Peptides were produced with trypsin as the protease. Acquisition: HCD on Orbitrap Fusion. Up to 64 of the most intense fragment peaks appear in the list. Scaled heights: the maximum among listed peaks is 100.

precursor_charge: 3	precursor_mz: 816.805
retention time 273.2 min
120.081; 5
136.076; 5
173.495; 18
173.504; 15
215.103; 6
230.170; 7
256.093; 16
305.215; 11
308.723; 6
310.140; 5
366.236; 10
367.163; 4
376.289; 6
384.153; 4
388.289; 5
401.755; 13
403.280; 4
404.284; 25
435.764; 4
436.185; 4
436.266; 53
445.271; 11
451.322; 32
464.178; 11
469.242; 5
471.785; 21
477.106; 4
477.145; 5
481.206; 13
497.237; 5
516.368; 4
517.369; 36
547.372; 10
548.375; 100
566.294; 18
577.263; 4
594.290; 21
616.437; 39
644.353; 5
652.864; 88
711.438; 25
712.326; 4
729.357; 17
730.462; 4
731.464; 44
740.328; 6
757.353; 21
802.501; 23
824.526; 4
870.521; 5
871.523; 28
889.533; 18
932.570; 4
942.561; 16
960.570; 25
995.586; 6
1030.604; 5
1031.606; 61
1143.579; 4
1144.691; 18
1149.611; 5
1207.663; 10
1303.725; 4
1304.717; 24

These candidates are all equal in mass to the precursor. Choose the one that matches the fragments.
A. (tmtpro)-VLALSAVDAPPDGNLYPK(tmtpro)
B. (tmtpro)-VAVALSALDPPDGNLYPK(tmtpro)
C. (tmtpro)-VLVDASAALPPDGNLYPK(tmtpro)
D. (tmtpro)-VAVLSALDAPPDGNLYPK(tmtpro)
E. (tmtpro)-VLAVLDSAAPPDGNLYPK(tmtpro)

(C)
Totals of matched b and y ions: 11 for A, 10 for B, 17 for C, 10 for D and 11 for E.

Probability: 99%
Peaks accounted for:
  136.08 Y immonium
  215.10 int. VD
  305.22 intact tag
  310.14 int. PPD
  367.16 int. PPDG
  376.29 a1
  384.15 int. PDGN
  404.28 b1
  451.32 y1
  481.21 int. PPDGN
  497.24 int. PDGNL
  517.37 b2
  548.38 y2
  594.29 int. PPDGNL
  616.44 b3
  644.35 y9-NH3++
  652.86 y9++
  711.44 y3
  731.46 b4
  802.50 b5
  824.53 y4
  871.52 b6-H2O
  889.53 b6
  932.57 a7
  942.56 b7-H2O
  960.57 b7
  995.59 y6
  1031.61 b8
  1144.69 b9
  1207.66 y8
  1304.72 y9